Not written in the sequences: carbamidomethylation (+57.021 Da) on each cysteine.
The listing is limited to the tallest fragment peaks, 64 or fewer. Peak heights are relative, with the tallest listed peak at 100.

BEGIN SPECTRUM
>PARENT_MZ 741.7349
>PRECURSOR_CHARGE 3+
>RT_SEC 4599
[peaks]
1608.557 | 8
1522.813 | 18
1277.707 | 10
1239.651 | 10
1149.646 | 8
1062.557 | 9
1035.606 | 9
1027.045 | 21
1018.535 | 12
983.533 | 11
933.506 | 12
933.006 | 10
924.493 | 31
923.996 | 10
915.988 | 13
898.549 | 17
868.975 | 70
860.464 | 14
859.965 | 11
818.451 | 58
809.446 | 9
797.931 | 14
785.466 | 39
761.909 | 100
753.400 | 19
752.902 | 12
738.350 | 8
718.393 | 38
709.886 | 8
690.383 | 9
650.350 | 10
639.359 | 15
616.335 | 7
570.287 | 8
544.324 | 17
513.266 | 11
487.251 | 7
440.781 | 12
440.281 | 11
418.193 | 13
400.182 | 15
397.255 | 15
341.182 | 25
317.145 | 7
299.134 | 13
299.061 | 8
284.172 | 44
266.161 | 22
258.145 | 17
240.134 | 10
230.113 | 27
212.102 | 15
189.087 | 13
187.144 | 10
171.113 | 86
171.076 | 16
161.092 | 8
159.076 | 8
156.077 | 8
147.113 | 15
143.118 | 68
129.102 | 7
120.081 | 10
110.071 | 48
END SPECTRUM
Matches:
#1 VASTQTISGTGANHLGALFLHK (very high)
PTMs: none
Theoretical neutral mass: 2222.1808 Da
Precursor error: +0.9 ppm
Share of listed intensity explained: 88%
Bonds covered: 17 of 21
Source protein: Aspartate aminotransferase (A0A0F7SKG2)
Location: 100-121
Residues the ladder does not order: G9-T10, G11-A12, G16-L18
Ions assigned: 110.071 [H immonium]; 120.081 [F immonium]; 129.102 [y1-H2O+]; 143.118 [a2+]; 147.113 [y1+]; 159.076 [AS internal]; 161.092 [ST-CO internal]; 171.076 [ST-H2O internal]; 171.113 [b2+]; 189.087 [ST internal]; 212.102 [TQ-H2O internal]; 230.113 [TQ internal]; 240.134 [b3-H2O+]; 258.145 [b3+]; 266.161 [y2-H2O+]; 284.172 [y2+]; 299.134 [STQ-H2O internal]; 317.145 [STQ internal]; 341.182 [b4-H2O+]; 397.255 [y3+]; 418.193 [STQT internal]; 487.251 [b5+]; 544.324 [y4+]; 570.287 [b6-H2O+]; 639.359 [y12++]; 709.886 [y14-NH3++]; 718.393 [y14++]; 752.902 [y15-H2O++]; 753.400 [y15-NH3++]; 761.909 [y15++]; 785.466 [y7+]; 809.446 [y16-H2O++]; 818.451 [y16++]; 859.965 [y17-H2O++]; 860.464 [y17-NH3++]; 868.975 [y17++]; 898.549 [y8+]; 923.996 [y18-H2O++]; 924.493 [y18-NH3++]; 933.006 [y18++]; 933.506 [y18++ isotope]; 983.533 [y19++]; 1018.535 [y20-NH3++]; 1027.045 [y20++]; 1035.606 [y9+]; 1062.557 [y21++]; 1149.646 [y10+]; 1277.707 [y12+]; 1522.813 [y15+]

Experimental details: This one is from Phaffia rhodozyma. Recorded for this sample: strain: CBS 6938; material: cells; time: 12 h culture; extract: K-ε-GG ubiquitin remnant peptide enrichment. Protein digestion was performed with trypsin. How were the spectra acquired? On Q Exactive HF-X, using HCD.